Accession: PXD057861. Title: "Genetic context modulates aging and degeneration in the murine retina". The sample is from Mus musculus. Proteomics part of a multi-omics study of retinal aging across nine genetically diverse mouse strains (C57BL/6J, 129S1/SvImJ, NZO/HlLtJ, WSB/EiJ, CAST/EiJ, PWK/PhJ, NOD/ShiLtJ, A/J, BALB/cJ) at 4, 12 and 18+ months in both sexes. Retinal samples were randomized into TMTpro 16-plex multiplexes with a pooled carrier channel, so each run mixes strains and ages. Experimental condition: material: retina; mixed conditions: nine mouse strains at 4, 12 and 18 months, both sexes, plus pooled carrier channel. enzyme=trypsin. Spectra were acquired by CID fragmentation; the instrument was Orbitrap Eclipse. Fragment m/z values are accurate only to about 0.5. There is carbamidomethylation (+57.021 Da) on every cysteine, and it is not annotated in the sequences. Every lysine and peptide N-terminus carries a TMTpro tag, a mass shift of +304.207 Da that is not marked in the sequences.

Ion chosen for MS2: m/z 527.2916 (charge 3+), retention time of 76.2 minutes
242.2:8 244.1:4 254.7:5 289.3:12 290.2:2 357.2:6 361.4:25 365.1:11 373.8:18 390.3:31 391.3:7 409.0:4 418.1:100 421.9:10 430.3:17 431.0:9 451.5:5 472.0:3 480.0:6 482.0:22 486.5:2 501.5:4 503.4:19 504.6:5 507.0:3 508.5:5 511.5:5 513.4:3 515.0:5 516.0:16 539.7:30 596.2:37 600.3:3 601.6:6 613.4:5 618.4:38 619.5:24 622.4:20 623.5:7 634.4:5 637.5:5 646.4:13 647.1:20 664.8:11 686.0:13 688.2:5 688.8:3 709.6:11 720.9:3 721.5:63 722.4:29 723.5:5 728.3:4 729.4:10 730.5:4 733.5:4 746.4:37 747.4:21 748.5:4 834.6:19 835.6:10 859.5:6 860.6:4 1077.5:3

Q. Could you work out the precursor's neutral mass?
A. 1578.853 Da. Working: subtract the proton mass 1.00728 from the m/z, then multiply by 3.

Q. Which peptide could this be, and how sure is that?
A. STEVLQDLTNR
Certainty: secure, 99%

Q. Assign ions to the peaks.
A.
m/z 418.1: b5^2
m/z 721.5: b4
m/z 618.4: y5
m/z 746.4: y6
m/z 596.2: b8^2
m/z 390.3: y3
m/z 539.7: b7^2
m/z 722.4: b4 iso1
m/z 361.4: b4^2
m/z 482.0: b6^2
m/z 747.4: y6 iso1
m/z 622.4: b3
m/z 503.4: y4
m/z 834.6: b5
m/z 373.8: y6^2
m/z 430.3: y7^2
m/z 646.4: b9^2
m/z 289.3: y2
m/z 835.6: b5 iso1
m/z 729.4: y6-17
m/z 623.5: b3 iso1
m/z 391.3: y3 iso1
m/z 480.0: y8^2
m/z 859.5: y7
m/z 637.5: b9-18^2
m/z 409.0: b5-18^2
m/z 730.5: y6-17 iso1
m/z 1077.5: b7

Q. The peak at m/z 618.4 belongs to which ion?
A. The peak at m/z 618.4 comes from y5, that is, the last 5 residues (DLTNR), charge 1+.